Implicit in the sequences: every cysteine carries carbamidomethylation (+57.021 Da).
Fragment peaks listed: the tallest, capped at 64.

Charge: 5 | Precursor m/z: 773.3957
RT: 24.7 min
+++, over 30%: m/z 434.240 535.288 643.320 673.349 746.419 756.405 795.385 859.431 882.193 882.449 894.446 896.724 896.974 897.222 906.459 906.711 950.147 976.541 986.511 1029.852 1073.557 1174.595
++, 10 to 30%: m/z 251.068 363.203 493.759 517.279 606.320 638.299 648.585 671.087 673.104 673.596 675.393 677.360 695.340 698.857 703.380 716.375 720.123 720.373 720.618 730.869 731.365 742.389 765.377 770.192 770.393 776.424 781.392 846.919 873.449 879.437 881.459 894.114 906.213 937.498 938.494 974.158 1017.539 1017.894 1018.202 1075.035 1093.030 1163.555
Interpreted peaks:
y(5): 643.320
y(6) +V: 742.389
y(8) +PF: 986.511
y(8)²⁺: 493.759
y(9) +S: 1073.557
y(10) +T: 1174.595
y(15)²⁺: 846.919
y(24)³⁺: 894.114
y(26)³⁺ +PA: 950.147
y(29)³⁺ +PAA: 1029.852
b(8): 675.393
b(9) +T: 776.424
b(19)²⁺: 859.431
internal-APPP: 363.203
internal-PPPAA: 434.240
internal-PPPAAT: 535.288
y(24)³⁺+i: 894.446
Hits: {"VAAPPPAATPAAPAPAAEKPVEKPGHQVTSPFVGTFYR and a calcium ion in place of two protons (+37.947 Da), position not fixed by the fragments": "toss-up, 40%"}

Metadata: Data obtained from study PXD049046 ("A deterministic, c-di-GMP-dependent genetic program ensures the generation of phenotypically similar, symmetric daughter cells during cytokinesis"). Taxon: Myxococcus xanthus. Sample conditions: material: cells; treatment: biotin 100 µM and cephalexin 35 µg/ml; time: 4 h; medium: 1% CTT liquid medium; extract: streptavidin enrichment of biotinylated proteins, on-bead tryptic digest. Proteolysis: trypsin. The spectra come from Orbitrap Exploris 480, and fragmentation was by HCD.